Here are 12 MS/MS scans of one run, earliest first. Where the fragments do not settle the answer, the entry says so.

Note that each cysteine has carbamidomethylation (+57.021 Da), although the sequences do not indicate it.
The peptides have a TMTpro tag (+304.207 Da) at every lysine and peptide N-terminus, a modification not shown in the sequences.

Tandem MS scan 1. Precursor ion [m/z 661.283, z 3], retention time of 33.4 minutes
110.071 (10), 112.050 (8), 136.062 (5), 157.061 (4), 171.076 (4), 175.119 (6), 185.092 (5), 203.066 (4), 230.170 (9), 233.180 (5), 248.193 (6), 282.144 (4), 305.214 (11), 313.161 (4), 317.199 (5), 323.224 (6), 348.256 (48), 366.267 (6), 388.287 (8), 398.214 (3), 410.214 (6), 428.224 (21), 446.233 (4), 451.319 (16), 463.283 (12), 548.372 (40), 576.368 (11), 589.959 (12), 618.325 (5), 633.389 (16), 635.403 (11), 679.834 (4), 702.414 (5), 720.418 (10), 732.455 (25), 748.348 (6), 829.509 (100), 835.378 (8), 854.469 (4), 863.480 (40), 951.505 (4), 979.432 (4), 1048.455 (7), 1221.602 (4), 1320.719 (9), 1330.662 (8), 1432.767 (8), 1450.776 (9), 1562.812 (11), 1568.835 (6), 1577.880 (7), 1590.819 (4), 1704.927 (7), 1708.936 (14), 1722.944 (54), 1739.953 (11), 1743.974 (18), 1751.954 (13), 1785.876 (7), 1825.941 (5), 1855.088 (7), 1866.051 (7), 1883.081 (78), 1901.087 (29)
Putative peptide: GTLGSSGSSGGS[+79.9663]HPS[+79.9663]SR
Conf.: possible
Other candidates: GTLGSSGSSGGS[+79.9663]HPSS[+79.9663]R, unlikely; GTLGSSGSS[+79.9663]GGSHPS[+79.9663]SR, unlikely; GTLGSSGSS[+79.9663]GGSHPSS[+79.9663]R, unlikely
These differ only in where the modification sits.
Species: Rattus norvegicus
Matched peaks (top candidate): 110.071 = imm(H), 175.119 = y1, 305.214 = cleaved tag, 428.224 = y4-H3PO4, 463.283 = b2, 548.372 = a3, 576.368 = b3, 633.389 = b4, 679.834 = b13-H3PO4++, 702.414 = b5-H2O, 720.418 = b5, 951.505 = b8, 1221.602 = b12-H3PO4

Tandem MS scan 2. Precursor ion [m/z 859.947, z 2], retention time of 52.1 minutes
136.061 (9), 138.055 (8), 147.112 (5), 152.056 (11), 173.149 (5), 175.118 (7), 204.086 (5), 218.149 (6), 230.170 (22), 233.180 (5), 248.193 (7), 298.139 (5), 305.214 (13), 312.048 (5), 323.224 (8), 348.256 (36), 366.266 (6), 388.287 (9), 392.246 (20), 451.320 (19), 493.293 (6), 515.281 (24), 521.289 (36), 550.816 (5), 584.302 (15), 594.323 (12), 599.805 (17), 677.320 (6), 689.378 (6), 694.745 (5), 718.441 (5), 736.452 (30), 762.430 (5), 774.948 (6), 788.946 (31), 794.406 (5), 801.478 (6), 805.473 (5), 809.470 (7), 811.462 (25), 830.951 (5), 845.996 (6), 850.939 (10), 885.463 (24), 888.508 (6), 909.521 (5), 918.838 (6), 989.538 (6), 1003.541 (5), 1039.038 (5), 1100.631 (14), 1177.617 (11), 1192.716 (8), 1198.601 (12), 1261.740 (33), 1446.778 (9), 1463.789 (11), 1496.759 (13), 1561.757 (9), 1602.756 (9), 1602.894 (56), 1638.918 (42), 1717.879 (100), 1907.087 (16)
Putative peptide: SEPPTS[+79.9663]PTSK
Conf.: probable
Species: Rattus norvegicus; Stretches of unproven order: P3-S6, P7-S9
Matched peaks: 305.214 = cleaved tag, 392.246 = b1, 451.320 = y1, 493.293 = a2, 521.289 = b2, 550.816 = y8-H3PO4++, 599.805 = y8++, 718.441 = y4-H2O, 736.452 = y4, 805.473 = y5-H3PO4, 850.939 = precursor-H2O++, 885.463 = b6-H3PO4, 1100.631 = y8-H3PO4, 1198.601 = y8

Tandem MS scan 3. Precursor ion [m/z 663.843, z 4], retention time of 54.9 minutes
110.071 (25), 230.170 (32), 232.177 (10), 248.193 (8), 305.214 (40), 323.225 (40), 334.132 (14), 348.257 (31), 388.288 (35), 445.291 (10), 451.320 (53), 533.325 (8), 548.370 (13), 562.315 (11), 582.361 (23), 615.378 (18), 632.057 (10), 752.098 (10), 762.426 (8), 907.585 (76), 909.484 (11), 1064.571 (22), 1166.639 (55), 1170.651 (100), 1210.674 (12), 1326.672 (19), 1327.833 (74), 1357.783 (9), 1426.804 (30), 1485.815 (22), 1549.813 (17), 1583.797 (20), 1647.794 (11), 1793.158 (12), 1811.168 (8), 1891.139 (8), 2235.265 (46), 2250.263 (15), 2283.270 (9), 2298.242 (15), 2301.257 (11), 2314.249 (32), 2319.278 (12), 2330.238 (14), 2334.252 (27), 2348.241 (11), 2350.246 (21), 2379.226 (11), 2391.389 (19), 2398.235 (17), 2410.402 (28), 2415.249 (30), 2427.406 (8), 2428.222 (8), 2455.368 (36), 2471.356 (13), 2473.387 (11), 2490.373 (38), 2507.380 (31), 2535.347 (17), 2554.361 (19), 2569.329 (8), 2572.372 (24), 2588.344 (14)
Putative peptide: KST[+79.9663]PVRS[+79.9663]PGGSTM[+15.9949]MK
Conf.: likely
Other candidates: KS[+79.9663]TPVRS[+79.9663]PGGSTM[+15.9949]MK, unlikely
These differ only in where the modification sits.
Species: Rattus norvegicus
Matched peaks (top candidate): 305.214 = cleaved tag, 451.320 = y1, 582.361 = y2, 762.426 = b8-H3PO4++, 907.585 = b3-H3PO4, 1064.571 = y8-CH4SO, 1326.672 = precursor++, 1357.783 = b6, 1426.804 = b7-H3PO4, 1549.813 = y12-H3PO4, 1583.797 = y12-CH4SO, 1647.794 = y12

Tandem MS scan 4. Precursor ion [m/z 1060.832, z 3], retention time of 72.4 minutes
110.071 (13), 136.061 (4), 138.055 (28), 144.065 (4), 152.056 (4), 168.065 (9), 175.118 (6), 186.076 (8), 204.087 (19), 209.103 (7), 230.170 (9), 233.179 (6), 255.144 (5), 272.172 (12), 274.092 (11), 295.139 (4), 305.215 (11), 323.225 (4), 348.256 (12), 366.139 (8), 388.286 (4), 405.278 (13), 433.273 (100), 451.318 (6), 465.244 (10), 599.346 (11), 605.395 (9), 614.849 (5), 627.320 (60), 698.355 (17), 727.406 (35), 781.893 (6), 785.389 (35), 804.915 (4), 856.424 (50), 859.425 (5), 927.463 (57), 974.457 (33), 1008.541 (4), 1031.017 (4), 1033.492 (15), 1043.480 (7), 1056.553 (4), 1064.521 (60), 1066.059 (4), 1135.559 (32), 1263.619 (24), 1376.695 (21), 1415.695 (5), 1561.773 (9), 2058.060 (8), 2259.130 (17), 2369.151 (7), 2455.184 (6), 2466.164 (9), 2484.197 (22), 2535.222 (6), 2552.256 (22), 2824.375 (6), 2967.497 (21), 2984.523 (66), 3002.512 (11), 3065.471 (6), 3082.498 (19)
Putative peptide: QPS[+79.9663]QPTTSQS[+79.9663]LGQLQAHAASAPGSNPR
Conf.: unlikely
Other candidates: QPS[+79.9663]QPTTS[+79.9663]QSLGQLQAHAASAPGSNPR, unlikely; QPS[+79.9663]QPTT[+79.9663]SQSLGQLQAHAASAPGSNPR, unlikely; QPS[+79.9663]QPT[+79.9663]TSQSLGQLQAHAASAPGSNPR, unlikely
These differ only in where the modification sits.
Matched peaks (top candidate): 110.071 = imm(H), 175.118 = y1, 209.103 = int(AH), 255.144 = y2-NH3, 272.172 = y2, 305.215 = cleaved tag, 405.278 = a1, 433.273 = b1, 599.346 = b3-H3PO4, 627.320 = y6, 698.355 = y7, 727.406 = b4-H3PO4, 785.389 = y8, 856.424 = y9, 927.463 = y10, 1064.521 = y11, 1135.559 = y12, 1263.619 = y13, 1376.695 = y14, 1561.773 = y16, 2466.164 = y24-H2O

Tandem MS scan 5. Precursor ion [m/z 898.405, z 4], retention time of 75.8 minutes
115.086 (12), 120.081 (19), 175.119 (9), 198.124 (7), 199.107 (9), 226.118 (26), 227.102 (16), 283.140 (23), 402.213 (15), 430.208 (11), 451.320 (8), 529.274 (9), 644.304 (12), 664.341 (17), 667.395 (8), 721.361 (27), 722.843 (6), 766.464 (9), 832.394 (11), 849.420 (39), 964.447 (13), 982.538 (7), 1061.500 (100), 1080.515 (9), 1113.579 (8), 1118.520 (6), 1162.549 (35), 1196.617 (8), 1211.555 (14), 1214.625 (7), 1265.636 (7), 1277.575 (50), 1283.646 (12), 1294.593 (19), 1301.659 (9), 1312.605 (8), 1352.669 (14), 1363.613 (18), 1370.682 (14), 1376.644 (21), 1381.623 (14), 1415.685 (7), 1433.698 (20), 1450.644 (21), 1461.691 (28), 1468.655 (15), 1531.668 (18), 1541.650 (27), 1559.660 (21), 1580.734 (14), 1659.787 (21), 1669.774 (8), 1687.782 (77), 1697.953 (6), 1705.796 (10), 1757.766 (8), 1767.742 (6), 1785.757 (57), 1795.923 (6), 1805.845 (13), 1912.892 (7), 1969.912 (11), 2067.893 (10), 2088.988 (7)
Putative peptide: RHS[+79.9663]VSEMTSCPEPQGFVDTPDQGPSGTFR
Conf.: likely
Other candidates: RHSVS[+79.9663]EMTSCPEPQGFVDTPDQGPSGTFR, unlikely
These differ only in where the modification sits.
Species: Rattus norvegicus
Matched peaks (top candidate): 120.081 = imm(F), 175.119 = y1, 198.124 = int(PQ-CO), 199.107 = int(TP), 226.118 = int(PQ), 227.102 = int(PE), 283.140 = int(PQG), 430.208 = int(PQGF), 529.274 = int(PQGFV), 644.304 = int(PQGFVD), 664.341 = y6, 667.395 = b3-H3PO4, 721.361 = y7, 766.464 = b4-H3PO4, 832.394 = y8-NH3, 849.420 = y8, 964.447 = y9, 982.538 = b6-H3PO4, 1061.500 = y10, 1080.515 = b6, 1113.579 = b7-H3PO4, 1162.549 = y11, 1211.555 = b7, 1214.625 = b8-H3PO4, 1277.575 = y12, 1294.593 = b8-H2O, 1301.659 = b9-H3PO4, 1312.605 = b8, 1376.644 = y13, 1381.623 = b9-H2O, 1461.691 = b10-H3PO4, 1531.668 = a10, 1541.650 = b10-H2O, 1559.660 = b10, 1580.734 = y15, 1687.782 = b12-H3PO4, 1757.766 = a12, 1767.742 = b12-H2O, 1785.757 = b12, 1805.845 = y17, 1912.892 = b14-H3PO4, 1969.912 = b15-H3PO4, 2067.893 = b15

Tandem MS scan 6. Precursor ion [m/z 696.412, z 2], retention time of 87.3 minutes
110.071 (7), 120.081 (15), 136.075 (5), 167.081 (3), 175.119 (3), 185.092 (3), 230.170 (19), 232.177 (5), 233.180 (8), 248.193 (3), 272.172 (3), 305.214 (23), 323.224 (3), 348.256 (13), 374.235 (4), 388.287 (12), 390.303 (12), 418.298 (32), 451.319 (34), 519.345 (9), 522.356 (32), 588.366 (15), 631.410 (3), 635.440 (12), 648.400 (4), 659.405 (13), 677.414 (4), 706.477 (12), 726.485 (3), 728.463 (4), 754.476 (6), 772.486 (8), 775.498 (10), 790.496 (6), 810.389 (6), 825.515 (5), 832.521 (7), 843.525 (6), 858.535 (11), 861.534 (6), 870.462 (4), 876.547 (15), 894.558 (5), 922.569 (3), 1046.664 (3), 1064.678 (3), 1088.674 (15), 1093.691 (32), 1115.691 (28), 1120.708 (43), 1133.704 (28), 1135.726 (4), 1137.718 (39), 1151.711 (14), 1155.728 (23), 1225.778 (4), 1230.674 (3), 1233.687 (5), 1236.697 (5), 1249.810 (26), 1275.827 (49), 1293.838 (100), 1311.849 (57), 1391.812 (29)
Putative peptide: LTS[+79.9663]AIAK
Conf.: probable
Stretches of unproven order: none
Matched peaks: 305.214 = cleaved tag, 390.303 = a1, 418.298 = b1, 451.319 = y1, 519.345 = b2, 522.356 = y2, 588.366 = b3-H3PO4, 635.440 = y3, 659.405 = b4-H3PO4, 706.477 = y4, 772.486 = b5-H3PO4, 775.498 = y5-H3PO4, 843.525 = b6-H3PO4, 870.462 = b5, 876.547 = y6-H3PO4, 1391.812 = precursor

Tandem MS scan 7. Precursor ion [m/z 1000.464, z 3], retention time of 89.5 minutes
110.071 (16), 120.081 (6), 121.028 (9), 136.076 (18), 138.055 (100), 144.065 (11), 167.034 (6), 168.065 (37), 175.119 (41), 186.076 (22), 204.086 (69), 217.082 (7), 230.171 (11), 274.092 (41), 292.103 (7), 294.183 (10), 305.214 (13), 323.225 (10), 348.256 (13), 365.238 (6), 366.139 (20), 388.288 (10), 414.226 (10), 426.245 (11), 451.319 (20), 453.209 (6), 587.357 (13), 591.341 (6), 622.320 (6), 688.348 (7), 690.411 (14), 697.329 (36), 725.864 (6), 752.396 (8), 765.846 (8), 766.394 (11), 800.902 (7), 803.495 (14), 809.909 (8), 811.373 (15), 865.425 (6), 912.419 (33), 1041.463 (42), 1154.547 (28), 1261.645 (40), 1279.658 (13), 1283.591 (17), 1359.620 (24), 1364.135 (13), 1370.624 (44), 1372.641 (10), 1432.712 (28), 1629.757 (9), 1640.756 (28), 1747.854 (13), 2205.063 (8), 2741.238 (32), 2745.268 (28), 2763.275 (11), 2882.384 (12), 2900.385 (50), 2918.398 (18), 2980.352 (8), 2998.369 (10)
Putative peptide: RGS[+79.9663]GLSSGGTDGGGVSELETNPFYDR
Conf.: likely
Other candidates: RGSGLS[+79.9663]SGGTDGGGVSELETNPFYDR, unlikely; RGSGLSS[+79.9663]GGTDGGGVSELETNPFYDR, unlikely
These differ only in where the modification sits.
Species: Rattus norvegicus
Matched peaks (top candidate): 120.081 = imm(F), 136.076 = imm(Y), 175.119 = y1, 217.082 = int(TD), 294.183 = b3-H3PO4++, 305.214 = cleaved tag, 453.209 = y3, 587.357 = b3-H3PO4, 688.348 = b13-H3PO4++, 697.329 = y5, 765.846 = b14++, 766.394 = b15-H3PO4++, 809.909 = b16-H3PO4++, 811.373 = y6, 912.419 = y7, 1041.463 = y8, 1154.547 = y9, 1261.645 = b11-H3PO4, 1283.591 = y10, 1359.620 = b11, 1364.135 = b25-H3PO4++, 1370.624 = y11, 1432.712 = b14-H3PO4, 1629.757 = b15, 1640.756 = y15, 1747.854 = b17-H3PO4, 2205.063 = b21-H3PO4

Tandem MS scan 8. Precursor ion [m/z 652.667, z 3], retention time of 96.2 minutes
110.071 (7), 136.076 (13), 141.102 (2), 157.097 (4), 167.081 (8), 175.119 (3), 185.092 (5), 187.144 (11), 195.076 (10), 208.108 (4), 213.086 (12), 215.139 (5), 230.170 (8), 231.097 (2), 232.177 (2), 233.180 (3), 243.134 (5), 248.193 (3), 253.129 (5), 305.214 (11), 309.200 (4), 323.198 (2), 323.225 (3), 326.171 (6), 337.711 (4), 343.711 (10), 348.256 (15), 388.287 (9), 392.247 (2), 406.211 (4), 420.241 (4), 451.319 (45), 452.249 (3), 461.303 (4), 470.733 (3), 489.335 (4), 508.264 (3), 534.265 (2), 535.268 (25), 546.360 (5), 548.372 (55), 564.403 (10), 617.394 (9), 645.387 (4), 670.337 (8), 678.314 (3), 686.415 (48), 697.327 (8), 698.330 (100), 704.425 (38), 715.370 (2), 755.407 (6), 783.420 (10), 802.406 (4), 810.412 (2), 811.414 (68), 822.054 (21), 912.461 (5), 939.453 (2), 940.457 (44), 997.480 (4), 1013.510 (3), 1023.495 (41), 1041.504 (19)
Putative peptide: DDYLETLSS[+79.9663]PK
Conf.: confident
Stretches of unproven order: none
Matched peaks: 136.076 = imm(Y), 187.144 = int(TL-CO), 213.086 = int(ET-H2O), 215.139 = int(TL), 231.097 = int(ET), 243.134 = int(LE), 305.214 = cleaved tag, 309.200 = y3-H3PO4++, 392.247 = a1, 420.241 = b1, 451.319 = y1, 535.268 = b2, 548.372 = y2, 617.394 = y3-H3PO4, 670.337 = a3, 698.330 = b3, 704.425 = y4-H3PO4, 715.370 = y3, 783.420 = a4, 802.406 = y4, 811.414 = b4, 912.461 = a5, 940.457 = b5, 1013.510 = a6, 1023.495 = b6-H2O, 1041.504 = b6

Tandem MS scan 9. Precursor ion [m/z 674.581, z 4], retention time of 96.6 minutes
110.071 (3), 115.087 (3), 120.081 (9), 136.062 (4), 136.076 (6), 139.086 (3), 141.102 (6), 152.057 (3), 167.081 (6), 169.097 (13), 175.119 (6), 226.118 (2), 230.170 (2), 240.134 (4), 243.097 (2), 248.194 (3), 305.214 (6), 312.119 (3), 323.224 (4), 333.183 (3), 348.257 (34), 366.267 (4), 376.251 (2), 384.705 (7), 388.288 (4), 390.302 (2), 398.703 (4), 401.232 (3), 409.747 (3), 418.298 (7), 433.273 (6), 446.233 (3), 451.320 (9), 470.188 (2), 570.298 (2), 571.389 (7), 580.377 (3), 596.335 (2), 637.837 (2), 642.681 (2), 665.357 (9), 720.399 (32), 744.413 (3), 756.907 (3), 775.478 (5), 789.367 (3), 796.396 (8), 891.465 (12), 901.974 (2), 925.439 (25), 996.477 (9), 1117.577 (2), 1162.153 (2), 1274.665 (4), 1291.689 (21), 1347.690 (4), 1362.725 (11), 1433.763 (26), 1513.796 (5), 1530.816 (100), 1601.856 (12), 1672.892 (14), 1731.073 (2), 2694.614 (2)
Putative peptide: QYS[+79.9663]MEAAPAAPFRPSQGFLSR
Conf.: confident
Stretches of unproven order: S3-E5, P11-R13, P14-S20
Matched peaks: 120.081 = imm(F), 136.076 = imm(Y), 141.102 = int(AP-CO), 169.097 = int(AP), 175.119 = y1, 240.134 = int(AAP), 305.214 = cleaved tag, 401.232 = int(PFR), 433.273 = b1, 446.233 = y8++, 596.335 = b2, 637.837 = y11-NH3++, 665.357 = b3-H3PO4, 756.907 = y14-H2O++, 796.396 = b4-H3PO4, 891.465 = y8, 925.439 = b5-H3PO4, 996.477 = b6-H3PO4, 1274.665 = y11-NH3, 1291.689 = y11, 1362.725 = y12, 1433.763 = y13, 1513.796 = y14-NH3, 1530.816 = y14, 1601.856 = y15, 1672.892 = y16

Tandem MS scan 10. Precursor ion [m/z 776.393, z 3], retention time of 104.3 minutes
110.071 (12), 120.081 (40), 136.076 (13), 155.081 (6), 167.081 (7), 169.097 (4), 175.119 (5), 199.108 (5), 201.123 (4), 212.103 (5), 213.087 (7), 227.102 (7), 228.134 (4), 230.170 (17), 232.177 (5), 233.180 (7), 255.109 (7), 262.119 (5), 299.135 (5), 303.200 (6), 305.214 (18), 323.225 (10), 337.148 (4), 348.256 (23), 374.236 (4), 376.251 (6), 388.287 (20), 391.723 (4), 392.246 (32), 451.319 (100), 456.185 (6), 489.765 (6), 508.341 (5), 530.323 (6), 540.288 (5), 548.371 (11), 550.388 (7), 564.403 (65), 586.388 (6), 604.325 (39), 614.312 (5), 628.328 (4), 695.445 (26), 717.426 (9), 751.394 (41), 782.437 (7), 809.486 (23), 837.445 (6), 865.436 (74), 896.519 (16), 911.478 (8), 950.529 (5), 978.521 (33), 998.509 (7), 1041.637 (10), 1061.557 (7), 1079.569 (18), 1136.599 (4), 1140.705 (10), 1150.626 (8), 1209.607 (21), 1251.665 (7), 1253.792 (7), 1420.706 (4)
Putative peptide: SPDFNLTGS[+79.9663]QSNMLK
Conf.: probable
Species: Rattus norvegicus; Stretches of unproven order: P2-D3, S9-Q10
Matched peaks: 120.081 = imm(F), 213.087 = int(PD), 228.134 = int(NL), 262.119 = int(FN), 305.214 = cleaved tag, 392.246 = b1, 451.319 = y1, 564.403 = y2, 604.325 = b3, 695.445 = y3, 751.394 = b4, 809.486 = y4, 837.445 = a5, 865.436 = b5, 896.519 = y5, 950.529 = a6, 978.521 = b6, 1061.557 = b7-H2O, 1079.569 = b7, 1136.599 = b8, 1150.626 = y8-H3PO4, 1251.665 = y9-H3PO4, 1420.706 = b11-H3PO4

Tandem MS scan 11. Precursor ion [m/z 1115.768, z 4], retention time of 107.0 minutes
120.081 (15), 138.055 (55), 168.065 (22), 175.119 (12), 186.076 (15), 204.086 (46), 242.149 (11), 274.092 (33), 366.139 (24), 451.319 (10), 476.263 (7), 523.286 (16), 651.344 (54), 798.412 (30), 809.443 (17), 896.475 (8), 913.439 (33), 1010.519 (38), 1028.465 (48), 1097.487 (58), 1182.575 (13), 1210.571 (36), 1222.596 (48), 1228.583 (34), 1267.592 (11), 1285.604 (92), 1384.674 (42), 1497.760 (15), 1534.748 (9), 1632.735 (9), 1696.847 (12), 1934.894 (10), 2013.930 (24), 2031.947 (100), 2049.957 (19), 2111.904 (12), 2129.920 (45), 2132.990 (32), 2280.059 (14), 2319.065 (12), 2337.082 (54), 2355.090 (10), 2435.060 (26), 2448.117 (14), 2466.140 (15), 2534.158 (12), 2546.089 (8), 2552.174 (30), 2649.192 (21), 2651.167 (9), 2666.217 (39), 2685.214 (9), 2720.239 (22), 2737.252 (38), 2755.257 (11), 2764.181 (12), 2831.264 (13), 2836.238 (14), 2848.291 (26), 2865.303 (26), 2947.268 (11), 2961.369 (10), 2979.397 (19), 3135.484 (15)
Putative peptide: SMQFDDSIGVLQANSQGFTPPGMDRSS[+79.9663]PDNSPVHGMLR
Conf.: likely
Other candidates: SMQFDDSIGVLQANSQGFTPPGMDRS[+79.9663]SPDNSPVHGMLR, unlikely
These differ only in where the modification sits.
Species: Rattus norvegicus
Matched peaks (top candidate): 120.081 = imm(F), 175.119 = y1, 242.149 = int(LQ), 476.263 = y4, 523.286 = b2, 651.344 = b3, 798.412 = b4, 809.443 = y7, 896.475 = y8, 913.439 = b5, 1010.519 = y9, 1028.465 = b6, 1097.487 = b7-H2O, 1210.571 = b8-H2O, 1222.596 = y11, 1228.583 = b8, 1267.592 = b9-H2O, 1285.604 = b9, 1384.674 = b10, 1497.760 = b11, 1534.748 = y14-H3PO4, 1632.735 = y14, 1696.847 = b13, 1934.894 = y18-H3PO4, 2031.947 = y19-H3PO4, 2111.904 = y19-H2O, 2129.920 = y19, 2132.990 = y20-H3PO4, 2280.059 = y21-H3PO4, 2337.082 = y22-H3PO4, 2435.060 = y22, 2546.089 = y23-NH3, 2552.174 = y24-H3PO4, 2666.217 = y25-H3PO4, 2737.252 = y26-H3PO4, 2764.181 = y25, 2865.303 = y27-H3PO4

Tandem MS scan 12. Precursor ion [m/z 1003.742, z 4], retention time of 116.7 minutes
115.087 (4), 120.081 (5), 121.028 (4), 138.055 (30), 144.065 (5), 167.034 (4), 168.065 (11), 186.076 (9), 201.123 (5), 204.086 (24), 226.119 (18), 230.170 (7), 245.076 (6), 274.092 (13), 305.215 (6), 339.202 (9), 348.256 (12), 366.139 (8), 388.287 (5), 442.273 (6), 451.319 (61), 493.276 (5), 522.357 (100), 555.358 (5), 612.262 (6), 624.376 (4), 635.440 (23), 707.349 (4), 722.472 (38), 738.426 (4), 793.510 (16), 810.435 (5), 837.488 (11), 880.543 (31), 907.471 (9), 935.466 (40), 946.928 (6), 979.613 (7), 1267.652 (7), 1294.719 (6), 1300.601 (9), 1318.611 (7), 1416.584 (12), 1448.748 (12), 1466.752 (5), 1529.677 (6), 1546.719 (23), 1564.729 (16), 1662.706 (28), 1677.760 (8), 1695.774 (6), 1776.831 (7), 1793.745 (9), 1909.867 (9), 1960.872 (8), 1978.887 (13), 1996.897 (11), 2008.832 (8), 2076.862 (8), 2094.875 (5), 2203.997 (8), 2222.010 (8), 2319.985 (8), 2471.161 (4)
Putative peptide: HLS[+79.9663]NVSS[+79.9663]TGSIDMVDSPQLATLADEVSASLAK
Conf.: possible
Other candidates: HLS[+79.9663]NVS[+79.9663]STGSIDMVDSPQLATLADEVSASLAK, unlikely; HLS[+79.9663]NVSST[+79.9663]GSIDMVDSPQLATLADEVSASLAK, unlikely; HLS[+79.9663]NVSSTGS[+79.9663]IDMVDSPQLATLADEVSASLAK, unlikely
These differ only in where the modification sits.
Matched peaks (top candidate): 201.123 = int(SI), 226.119 = int(PQ), 245.076 = int(DE), 305.215 = cleaved tag, 339.202 = int(PQL), 442.273 = b1, 451.319 = y1, 522.357 = y2, 555.358 = b2, 624.376 = b3-H3PO4, 635.440 = y3, 722.472 = y4, 738.426 = b4-H3PO4, 793.510 = y5, 837.488 = b5-H3PO4, 880.543 = y6, 907.471 = a5, 935.466 = b5, 979.613 = y7, 1294.719 = y10, 1416.584 = b10-H2O, 1529.677 = b11-H2O, 1564.729 = b12-H3PO4, 1662.706 = b12, 1695.774 = b13-H3PO4, 1776.831 = y31-H2O++, 1793.745 = b13, 1909.867 = b15-H3PO4, 1996.897 = b16-H3PO4, 2076.862 = b16-H2O, 2094.875 = b16, 2222.010 = b18-H3PO4, 2319.985 = b18

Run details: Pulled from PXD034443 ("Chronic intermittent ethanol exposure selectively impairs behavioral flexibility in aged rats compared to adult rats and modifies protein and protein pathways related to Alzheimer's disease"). The sample analysed here came from Rattus norvegicus. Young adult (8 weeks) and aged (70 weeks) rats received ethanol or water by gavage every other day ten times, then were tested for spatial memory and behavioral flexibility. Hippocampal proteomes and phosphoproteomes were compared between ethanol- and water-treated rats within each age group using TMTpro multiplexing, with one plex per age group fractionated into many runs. Sample conditions: material: hippocampus; time: aged (70 weeks old at start); extract: phosphopeptide enrichment; tmt mix: ethanol gavage and water gavage rats; fraction: 5. Protein digestion was performed with trypsin. Mass spectrometer: Q Exactive HF.